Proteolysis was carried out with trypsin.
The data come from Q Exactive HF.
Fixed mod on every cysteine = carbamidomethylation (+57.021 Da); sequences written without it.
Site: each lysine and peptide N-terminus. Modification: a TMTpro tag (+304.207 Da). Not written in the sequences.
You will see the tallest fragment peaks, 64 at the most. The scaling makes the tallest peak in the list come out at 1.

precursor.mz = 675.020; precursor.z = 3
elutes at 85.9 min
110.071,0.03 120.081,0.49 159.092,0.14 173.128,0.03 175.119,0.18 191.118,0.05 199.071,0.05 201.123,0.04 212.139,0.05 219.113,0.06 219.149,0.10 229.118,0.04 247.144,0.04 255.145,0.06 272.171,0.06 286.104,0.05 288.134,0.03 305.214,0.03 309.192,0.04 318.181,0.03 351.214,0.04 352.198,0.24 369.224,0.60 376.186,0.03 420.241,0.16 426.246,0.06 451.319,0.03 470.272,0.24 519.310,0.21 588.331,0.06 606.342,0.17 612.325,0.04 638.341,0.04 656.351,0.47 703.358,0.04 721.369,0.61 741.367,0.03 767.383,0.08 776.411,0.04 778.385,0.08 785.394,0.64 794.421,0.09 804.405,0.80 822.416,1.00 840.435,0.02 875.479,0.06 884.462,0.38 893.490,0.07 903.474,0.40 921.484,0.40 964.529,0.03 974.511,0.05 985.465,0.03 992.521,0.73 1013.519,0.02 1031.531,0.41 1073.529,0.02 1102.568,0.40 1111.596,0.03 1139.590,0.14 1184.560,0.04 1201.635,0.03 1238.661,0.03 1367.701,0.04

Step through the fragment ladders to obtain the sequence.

Taking the precursor at m/z 675.020 with its charge of 3+, we get a neutral mass of 2022.038 Da.

y series read C-terminus first; origin at water plus a proton (19.018):
y1 175.119: +156.101 = R
y2 272.171: +97.052 = P
y3 369.224: +97.053 = P
y4 470.272: +101.048 = T
y5 656.351: +186.079 = W
y6 785.394: +129.043 = E
y7 884.462: +99.068 = V
y8 1031.531: +147.069 = F
y9 1102.568: +71.037 = A
y10 1201.635: +99.067 = V
Mass difference, last y ion to MH+: 821.41 = an open gap

Beginning at a proton (1.007), read the b ions from the N-terminus:
b1 420.241: +419.234 = D with the terminal +304.21
b2 519.310: +99.069 = V
b3 606.342: +87.032 = S
b4 721.369: +115.027 = D
b5 822.416: +101.047 = T
b6 921.484: +99.068 = V
b7 992.521: +71.037 = A
b8 1139.590: +147.069 = F
b9 1238.661: +99.071 = V
b10 1367.701: +129.040 = E

The matching sequence is DVSDTVAFVEWTPPR, which has a calculated mass of 2022.038 Da.

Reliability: firm
Peak identities:
175.119	y1
272.171	y2
369.224	y3
470.272	y4
656.351	y5
785.394	y6
884.462	y7
1031.531	y8
1102.568	y9
1201.635	y10
420.241	b1
519.310	b2
606.342	b3
721.369	b4
822.416	b5
921.484	b6
992.521	b7
1139.590	b8
1238.661	b9
1367.701	b10
255.145	y2-NH3
351.214	y3-H2O
352.198	y3-NH3
638.341	y5-H2O
767.383	y6-H2O
1013.519	y8-H2O
588.331	b3-H2O
703.358	b4-H2O
804.405	b5-H2O
903.474	b6-H2O
974.511	b7-H2O
794.421	a5
893.490	a6
964.529	a7
1111.596	a8
173.128	int(TV-CO)
191.118	int(AF-CO)
201.123	int(TV)
219.113	int(AF)
219.149	int(FV-CO)
229.118	int(VE)
247.144	int(FV)
288.134	int(WT)
318.181	int(VAF)
376.186	int(FVE)
120.081	imm(F)
159.092	imm(W)
305.214	intact tag